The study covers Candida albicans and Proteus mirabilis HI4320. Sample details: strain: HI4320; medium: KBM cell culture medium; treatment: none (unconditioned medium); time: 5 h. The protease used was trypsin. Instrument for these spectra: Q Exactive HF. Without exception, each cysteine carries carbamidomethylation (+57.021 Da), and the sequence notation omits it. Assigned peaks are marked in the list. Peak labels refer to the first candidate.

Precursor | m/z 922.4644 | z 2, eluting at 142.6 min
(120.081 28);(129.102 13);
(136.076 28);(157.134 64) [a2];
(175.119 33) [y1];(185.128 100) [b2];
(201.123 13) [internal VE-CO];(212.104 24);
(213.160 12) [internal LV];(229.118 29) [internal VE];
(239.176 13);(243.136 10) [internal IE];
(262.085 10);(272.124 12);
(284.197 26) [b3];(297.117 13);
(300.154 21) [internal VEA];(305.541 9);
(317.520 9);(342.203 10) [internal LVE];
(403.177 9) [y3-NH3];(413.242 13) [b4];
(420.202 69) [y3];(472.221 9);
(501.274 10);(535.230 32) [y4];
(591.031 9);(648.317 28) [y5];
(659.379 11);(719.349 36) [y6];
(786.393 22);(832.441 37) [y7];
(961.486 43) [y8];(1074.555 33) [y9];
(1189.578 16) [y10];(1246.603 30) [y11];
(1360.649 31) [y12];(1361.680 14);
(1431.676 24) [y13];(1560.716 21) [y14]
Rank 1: ALVEANGDIELAIDNMR
Estimated confidence: 99%
Close rivals: none in contention
Modified residues: none; Chemical formula: C77H130N22O28S; Calculated monoisotopic mass: 1842.9146 Da; Error: -0.2 ppm; Intensity explained: 76%; Source protein: Elongation factor Ts (tsf, B4F2D2); Species: Proteus mirabilis; Precursor neutral mass: 1842.914 Da